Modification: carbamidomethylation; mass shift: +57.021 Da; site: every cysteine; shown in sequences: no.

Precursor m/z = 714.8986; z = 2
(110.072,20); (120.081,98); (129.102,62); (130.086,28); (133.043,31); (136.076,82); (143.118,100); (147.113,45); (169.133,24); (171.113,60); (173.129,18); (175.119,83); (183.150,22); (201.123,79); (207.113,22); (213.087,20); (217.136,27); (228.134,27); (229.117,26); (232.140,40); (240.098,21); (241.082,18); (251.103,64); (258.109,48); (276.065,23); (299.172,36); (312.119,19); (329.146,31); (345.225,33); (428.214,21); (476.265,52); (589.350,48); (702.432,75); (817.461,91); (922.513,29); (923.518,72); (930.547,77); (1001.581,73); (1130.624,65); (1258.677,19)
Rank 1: AVQEALDLLMLGR
Confidence: confident, 99%
Mods: none; Theoretical neutral mass: 1427.7806 Da; Precursor error: +1.4 ppm; Explained intensity: 61%; Backbone bonds with an ion: 11 of 12; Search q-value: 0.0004; Precursor neutral mass: 1427.783 Da
Peak labels: 143.118: a_2, 171.113: b_2, 175.119: y_1, 201.123: internal-LD-28, 228.134: internal-VQ, 229.117: internal-LD, 232.140: y_2, 240.098: internal-QE-18, 258.109: internal-QE, 299.172: b_3, 329.146: internal-QEA, 345.225: y_3, 428.214: b_4, 476.265: y_4, 589.350: y_5, 702.432: y_6, 817.461: y_7, 930.547: y_8, 1001.581: y_9, 1130.624: y_10, 1258.677: y_11

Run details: The enzyme used for digestion was trypsin. Acquisition instrument: Q Exactive.